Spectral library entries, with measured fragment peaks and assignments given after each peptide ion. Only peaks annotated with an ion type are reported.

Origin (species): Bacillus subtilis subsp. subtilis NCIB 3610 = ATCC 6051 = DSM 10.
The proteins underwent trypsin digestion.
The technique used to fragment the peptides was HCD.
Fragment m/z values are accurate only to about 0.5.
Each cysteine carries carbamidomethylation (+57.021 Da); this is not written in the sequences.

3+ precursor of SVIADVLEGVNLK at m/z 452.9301
243.2	9	y2-NH3
260.2	17	y2
282.1	10	b3-H2O
284.1	5	b6-H2O^2
300.2	66	b3
353.1	7	b4-H2O
357.2	17	y3-NH3
371.2	23	b4
374.2	29	y3
375.2	5	y3 13C
436.2	5	y8^2
468.2	29	b5-H2O
469.2	7	b5-H2O 13C
473.2	10	y4
486.1	33	b5
487.3	5	b5 13C
530.3	84	y5
531.3	17	y5 13C
585.2	16	b6
586.3	5	b6 13C
659.3	100	y6
660.3	26	y6 13C
772.6	33	y7
871.4	5	y8
986.4	14	y9
1057.5	6	y10
Certainty: 0.99

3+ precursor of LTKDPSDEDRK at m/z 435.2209
215.1	20	b2
274.2	12	y4^2
303.2	28	y2
331.8	9	y5^2
400.1	7	y3-H2O
401.1	18	y3-NH3
418.2	26	y3
423.8	98	y7^2
429.4	12	precursor-H2O^3
458.3	30	b4
481.2	18	y8^2
545.3	64	y9^2
547.2	24	y4
595.9	77	y10^2
662.2	32	y5
663.2	8	y5 13C
846.3	100	y7
847.3	37	y7 13C
961.4	35	y8
962.4	24	y8 13C
Certainty: 0.99